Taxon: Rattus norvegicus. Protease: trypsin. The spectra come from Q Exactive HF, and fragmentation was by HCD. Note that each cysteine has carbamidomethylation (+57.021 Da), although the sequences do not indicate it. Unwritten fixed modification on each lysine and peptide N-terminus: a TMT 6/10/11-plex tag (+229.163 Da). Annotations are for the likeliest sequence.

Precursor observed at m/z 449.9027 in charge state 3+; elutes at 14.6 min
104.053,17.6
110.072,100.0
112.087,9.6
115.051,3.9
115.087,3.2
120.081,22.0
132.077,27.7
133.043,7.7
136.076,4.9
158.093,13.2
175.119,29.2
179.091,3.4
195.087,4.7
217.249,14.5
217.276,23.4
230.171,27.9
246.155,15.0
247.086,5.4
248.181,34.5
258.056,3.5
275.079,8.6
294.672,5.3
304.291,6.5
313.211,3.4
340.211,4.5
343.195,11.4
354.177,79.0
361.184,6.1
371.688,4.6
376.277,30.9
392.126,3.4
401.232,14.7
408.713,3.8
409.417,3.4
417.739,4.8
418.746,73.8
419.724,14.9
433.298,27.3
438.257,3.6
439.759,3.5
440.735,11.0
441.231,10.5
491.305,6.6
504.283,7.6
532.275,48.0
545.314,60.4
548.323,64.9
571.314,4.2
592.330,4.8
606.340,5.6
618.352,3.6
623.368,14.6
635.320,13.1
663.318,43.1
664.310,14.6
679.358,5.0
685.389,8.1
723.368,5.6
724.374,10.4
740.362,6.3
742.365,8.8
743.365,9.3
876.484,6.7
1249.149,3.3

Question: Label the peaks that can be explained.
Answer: y1 +K = 376.277 | y2 +D = 491.305 | y2++ = 246.155 | y3 +G = 548.323 | y4 +H = 685.389 | y4++ = 343.195 | y5++ +M = 408.713 | b2 +NG = 401.232 | b3 +M = 532.275 | b4 +M = 663.318 | a3 = 504.283 | a4 = 635.320 | imm M = 104.053 | imm H = 110.072 | intact tag = 230.171

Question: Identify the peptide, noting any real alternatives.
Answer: NGMMHGDK
Reliability: 0.99

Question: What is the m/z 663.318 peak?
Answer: Identity of m/z 663.318: b4 - the first 4 residues (NGMM), charge 1+.

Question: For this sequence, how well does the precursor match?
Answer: The calculated m/z equals 449.9020; accordingly, the error equals +1.6 ppm.

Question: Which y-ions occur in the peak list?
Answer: y1, y2, y3, y4 and y5.

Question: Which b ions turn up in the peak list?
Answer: b2, b3 and b4.